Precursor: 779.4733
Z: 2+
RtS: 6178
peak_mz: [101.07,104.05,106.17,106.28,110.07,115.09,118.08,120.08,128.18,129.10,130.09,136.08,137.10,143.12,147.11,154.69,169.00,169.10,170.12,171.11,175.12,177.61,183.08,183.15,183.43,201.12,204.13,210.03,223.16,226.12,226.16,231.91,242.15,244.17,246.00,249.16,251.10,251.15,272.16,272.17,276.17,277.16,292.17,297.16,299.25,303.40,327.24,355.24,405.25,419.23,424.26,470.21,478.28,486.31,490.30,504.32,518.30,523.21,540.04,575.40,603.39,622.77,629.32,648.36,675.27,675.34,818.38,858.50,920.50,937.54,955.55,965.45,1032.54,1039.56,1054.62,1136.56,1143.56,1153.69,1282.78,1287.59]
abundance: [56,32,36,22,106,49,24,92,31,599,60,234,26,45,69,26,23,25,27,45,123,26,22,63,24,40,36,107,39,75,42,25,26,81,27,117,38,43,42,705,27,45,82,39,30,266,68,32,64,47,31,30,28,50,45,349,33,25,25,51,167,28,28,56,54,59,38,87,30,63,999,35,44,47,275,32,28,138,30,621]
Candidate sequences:
#1 IYKVVPPILTETGK [high]
Modified residues: none
Calculated mass: 1556.9178 Da
Backbone bonds with an ion: 8 of 13
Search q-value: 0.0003
Measured neutral mass: 1556.932 Da
Residues the ladder does not order: I1-Y2, P7-I8, L9-T12
Interpreted peaks: 129.10 [y1-H2O], 130.09 [y1-NH3], 136.08 [immonium Y], 147.11 [y1], 204.13 [y2], 249.16 [a2], 277.16 [b2], 327.24 [internal KVV], 405.25 [b3], 478.28 [y9^2], 486.31 [b4-H2O], 490.30 [internal YKVV], 504.32 [b4], 575.40 [a5], 603.39 [b5], 648.36 [y6], 858.50 [y8], 937.54 [y9-H2O], 955.55 [y9], 1054.62 [y10], 1153.69 [y11]

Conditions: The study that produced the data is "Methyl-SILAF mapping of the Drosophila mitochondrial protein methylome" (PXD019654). organism=Drosophila melanogaster. The peptides result from digestion with trypsin. The method of fragmentation was HCD.